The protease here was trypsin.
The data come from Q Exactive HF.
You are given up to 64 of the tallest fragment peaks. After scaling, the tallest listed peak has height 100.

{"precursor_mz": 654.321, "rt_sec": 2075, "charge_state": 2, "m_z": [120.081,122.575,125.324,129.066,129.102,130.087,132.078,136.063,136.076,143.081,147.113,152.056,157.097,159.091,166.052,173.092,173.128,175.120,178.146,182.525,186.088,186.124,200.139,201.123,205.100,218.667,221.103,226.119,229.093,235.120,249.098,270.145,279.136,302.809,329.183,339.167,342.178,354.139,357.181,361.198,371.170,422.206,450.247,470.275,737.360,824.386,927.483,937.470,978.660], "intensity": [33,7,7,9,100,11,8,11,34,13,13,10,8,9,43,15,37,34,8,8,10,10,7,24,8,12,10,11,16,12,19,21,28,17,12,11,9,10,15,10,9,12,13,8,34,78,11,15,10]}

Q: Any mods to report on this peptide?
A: The answer is no.

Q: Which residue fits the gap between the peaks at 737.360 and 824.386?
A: A gap of 87.026 fits serine (S), residue mass 87.032.

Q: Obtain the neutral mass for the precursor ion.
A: From (m/z − 1.00728) × 2 we get 1306.627 Da.

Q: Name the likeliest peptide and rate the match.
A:
* AANNLSGTEFQR, probability 99%

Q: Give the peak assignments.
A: 175.120 y1, 450.247 y3, 737.360 y6, 824.386 y7, 937.470 y8, 143.081 b2, 371.170 b4, 354.139 b4-NH3, 342.178 int NNL, 120.081 imm. F

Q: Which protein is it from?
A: Small EDRK-rich factor-like N-terminal domain-containing protein (NFIA_109830, A1CXY7, Neosartorya fischeri), residues 23 to 34.

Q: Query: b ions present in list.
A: b2 and b4.